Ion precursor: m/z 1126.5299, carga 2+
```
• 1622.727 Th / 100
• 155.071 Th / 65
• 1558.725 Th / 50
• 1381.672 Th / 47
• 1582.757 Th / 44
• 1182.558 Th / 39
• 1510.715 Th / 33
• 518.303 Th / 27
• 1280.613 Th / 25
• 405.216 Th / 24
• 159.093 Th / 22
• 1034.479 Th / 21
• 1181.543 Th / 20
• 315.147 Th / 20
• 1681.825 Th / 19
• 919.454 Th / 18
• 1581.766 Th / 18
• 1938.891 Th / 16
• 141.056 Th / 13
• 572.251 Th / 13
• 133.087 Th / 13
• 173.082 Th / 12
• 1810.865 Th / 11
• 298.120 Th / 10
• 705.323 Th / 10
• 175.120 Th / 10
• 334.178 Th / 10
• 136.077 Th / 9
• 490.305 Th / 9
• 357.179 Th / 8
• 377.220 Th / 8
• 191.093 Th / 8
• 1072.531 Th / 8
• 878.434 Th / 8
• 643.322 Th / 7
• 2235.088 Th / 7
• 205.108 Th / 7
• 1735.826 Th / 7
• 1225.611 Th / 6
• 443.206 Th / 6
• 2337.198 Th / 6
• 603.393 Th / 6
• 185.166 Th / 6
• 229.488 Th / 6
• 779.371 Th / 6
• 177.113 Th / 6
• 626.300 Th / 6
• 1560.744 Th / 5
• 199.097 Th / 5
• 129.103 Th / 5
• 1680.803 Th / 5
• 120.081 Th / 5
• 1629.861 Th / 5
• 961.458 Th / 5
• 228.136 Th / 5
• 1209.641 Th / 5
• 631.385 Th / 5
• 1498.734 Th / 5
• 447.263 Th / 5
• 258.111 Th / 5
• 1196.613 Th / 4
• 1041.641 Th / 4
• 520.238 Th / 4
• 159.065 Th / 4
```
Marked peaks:
y1 175.12
y4 520.24
y6 705.32
y8 919.45
y9 1034.48
y10 1181.54
y11 1280.61
y12 1381.67
y13 1510.72
y14 1581.77
y15 1680.80
b2 315.15
b3 443.21
b4 572.25
b2-NH3 298.12
int. QEV 357.18
F immonium 120.08
W immonium 159.09
First choice: WQQEVAETVFDTINAETDR
Assignment confidence: very strong, 99%
PTMs: none | Calculated monoisotopic mass: 2251.0393 Da | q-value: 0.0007 | From protein: Beta-adrenergic receptor kinase 1 (GRK2, P25098) | Position in protein: 517-535 | Taxon: Homo sapiens | Precursor neutral mass: 2251.045 Da | Order not shown by the fragments: W1-Q2, T12-I13, N14-A15, E16-D18

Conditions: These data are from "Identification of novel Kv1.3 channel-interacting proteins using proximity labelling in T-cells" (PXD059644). Taxon: Homo sapiens. Sample details: strain: Jurkat clone E6-1; material: cells; medium: RPMI-1640 with 10% FBS. Enzyme used for proteolysis: trypsin. Analysis was carried out on Q Exactive. The peak lists were processed by MaxQuant, which moves fragments of known charge to their 1+ m/z.